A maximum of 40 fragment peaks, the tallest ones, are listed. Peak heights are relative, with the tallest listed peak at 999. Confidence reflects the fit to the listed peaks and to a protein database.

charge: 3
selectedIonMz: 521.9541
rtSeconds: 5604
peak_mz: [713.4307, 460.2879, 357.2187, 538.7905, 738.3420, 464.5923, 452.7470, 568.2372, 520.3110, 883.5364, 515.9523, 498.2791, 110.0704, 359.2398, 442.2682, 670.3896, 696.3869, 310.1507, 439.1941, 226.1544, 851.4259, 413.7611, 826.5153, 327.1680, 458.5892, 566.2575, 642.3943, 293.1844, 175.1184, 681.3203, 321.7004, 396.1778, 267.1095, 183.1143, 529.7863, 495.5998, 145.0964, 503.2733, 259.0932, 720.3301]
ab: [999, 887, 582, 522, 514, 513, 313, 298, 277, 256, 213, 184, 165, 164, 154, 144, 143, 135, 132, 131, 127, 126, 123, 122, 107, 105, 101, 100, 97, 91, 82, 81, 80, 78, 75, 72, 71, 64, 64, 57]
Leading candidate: ATHEEIGLAT(-h2o)VTALR [0.85]; else another sequence or form [0.15]
Chemical formula: C68H114N20O22
Theoretical neutral mass: 1562.8417 Da
Precursor mass error: -0.8 ppm
Intensity explained: 75%
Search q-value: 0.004
Protein: Fructose-bisphosphate aldolase (HPBE_LOCUS19354, A0A3P8F538)
Taxon: Heligmosomoides polygyrus
Neutral mass: 1562.840 Da
Peak annotations: 175.1184 is y1, 359.2398 is y3, 460.2879 is y4, 642.3943 is y6, 321.7004 is y6++, 713.4307 is y7, 357.2187 is y7++, 826.5153 is y8, 413.7611 is y8++, 883.5364 is y9, 442.2682 is y9++, 696.3869 is y13++, 464.5923 is y13+++, 498.2791 is y14+++, 310.1507 is b3, 439.1941 is b4, 568.2372 is b5, 681.3203 is b6, 738.3420 is b7, 851.4259 is b8, 720.3301 is b7-H2O, 145.0964 is a2, 515.9523 is parent-H2O+++, 183.1143 is internal-T(-h2o)V, 259.0932 is internal-EE, 267.1095 is internal-HE, 110.0704 is immonium H

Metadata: The biological material was derived from Heligmosomoides polygyrus bakeri. Sample details: material: excretory-secretory products; time: L4 stage (6 days post infection). Protein digestion was performed with trypsin. The data come from LTQ Orbitrap Elite.